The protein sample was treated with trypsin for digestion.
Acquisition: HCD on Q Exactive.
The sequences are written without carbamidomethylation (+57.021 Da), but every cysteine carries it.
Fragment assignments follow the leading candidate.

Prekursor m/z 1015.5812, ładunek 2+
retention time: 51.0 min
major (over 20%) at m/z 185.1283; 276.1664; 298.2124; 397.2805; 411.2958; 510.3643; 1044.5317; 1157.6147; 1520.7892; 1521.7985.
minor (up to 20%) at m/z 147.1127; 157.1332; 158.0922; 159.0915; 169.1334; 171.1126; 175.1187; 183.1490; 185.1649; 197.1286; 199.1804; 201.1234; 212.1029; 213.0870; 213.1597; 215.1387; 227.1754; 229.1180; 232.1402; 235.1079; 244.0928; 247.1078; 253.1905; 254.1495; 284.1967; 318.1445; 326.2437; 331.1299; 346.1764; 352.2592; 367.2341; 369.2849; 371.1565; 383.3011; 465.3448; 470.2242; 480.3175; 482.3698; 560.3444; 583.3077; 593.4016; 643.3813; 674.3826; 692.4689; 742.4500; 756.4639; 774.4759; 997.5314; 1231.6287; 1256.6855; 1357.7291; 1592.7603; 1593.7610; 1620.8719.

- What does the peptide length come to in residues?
  Peptide length = 19 residues.

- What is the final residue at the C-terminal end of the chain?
  It is arginine (R).

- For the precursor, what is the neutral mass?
  A neutral mass of 2029.148 Da follows from (m/z − 1.00728) × 2.

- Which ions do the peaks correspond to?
  175.1187  y1
276.1664  y2
674.3826  y6
1044.5317  y10
1157.6147  y11
1256.6855  y12
1357.7291  y13
1520.7892  y14
185.1283  b2
298.2124  b3
411.2958  b4
510.3643  b5
774.4759  b7
158.0922  y1-NH3
756.4639  b7-H2O
157.1332  a2
383.3011  a4
482.3698  a5
185.1649  internal LV-CO
199.1804  internal LL-CO
201.1234  internal TV
213.1597  internal LV
227.1754  internal LL
229.1180  internal EV
284.1967  internal VIA
326.2437  internal LLV
371.1565  internal PSGE
470.2242  internal PSGEV
583.3077  internal PSGEVI
1521.7985  y14 isotope

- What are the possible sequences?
  ALLLVYTVLPSGEVIADTR (99%)

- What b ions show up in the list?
  b2, b3, b4, b5 and b7.